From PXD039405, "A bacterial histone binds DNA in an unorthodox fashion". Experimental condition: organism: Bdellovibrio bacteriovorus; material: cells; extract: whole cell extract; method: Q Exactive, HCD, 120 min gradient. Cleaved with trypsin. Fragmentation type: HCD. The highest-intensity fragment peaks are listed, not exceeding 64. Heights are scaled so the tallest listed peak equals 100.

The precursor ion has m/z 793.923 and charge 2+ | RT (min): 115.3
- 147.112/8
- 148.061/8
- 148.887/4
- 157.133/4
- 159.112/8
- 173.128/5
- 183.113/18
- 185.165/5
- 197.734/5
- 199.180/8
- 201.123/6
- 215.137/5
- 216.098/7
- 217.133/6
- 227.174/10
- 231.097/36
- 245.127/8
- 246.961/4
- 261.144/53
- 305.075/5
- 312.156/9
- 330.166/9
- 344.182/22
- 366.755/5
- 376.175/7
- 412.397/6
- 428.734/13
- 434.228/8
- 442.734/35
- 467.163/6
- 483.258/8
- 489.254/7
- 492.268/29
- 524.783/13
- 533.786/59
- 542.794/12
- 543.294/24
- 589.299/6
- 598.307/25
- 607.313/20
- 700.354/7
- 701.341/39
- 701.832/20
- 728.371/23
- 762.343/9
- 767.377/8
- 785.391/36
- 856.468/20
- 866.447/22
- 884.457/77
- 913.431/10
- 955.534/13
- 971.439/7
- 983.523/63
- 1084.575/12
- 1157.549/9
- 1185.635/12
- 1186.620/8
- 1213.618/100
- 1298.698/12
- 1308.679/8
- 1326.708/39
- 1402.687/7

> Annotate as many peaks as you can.
1213.618 b13; 884.457 b10; 983.523 b11; 533.786 b12-H2O^2+; 261.144 y2; 1326.708 b14; 231.097 TE internal; 785.391 b9; 442.734 b10^2+; 492.268 b11^2+; 598.307 b13-H2O^2+; 728.371 b8; 344.182 TEI internal; 866.447 b10-H2O; 856.468 a10; 607.313 b13^2+; 183.113 TV-H2O internal; 955.534 a11; 1084.575 b12; 542.794 b12^2+; 227.174 IL internal; 330.166 VTE internal; 312.156 VTE-H2O internal; 767.377 b9-H2O; 148.061 y1; 483.258 b11-H2O^2+; 1308.679 b14-H2O; 199.180 IL-CO internal; 216.098 a3; 201.123 TV internal; 173.128 TV-CO internal

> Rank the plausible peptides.
EGGRTVGAGVVTEILE (confidence 99%)

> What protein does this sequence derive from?
Elongation factor Tu (tuf, Q6MJ00, Bdellovibrio bacteriovorus), residues 381 to 396.

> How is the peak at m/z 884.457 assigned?
The signal at m/z 884.457 corresponds to b10, namely the first 10 residues (EGGRTVGAGV), charge 1+.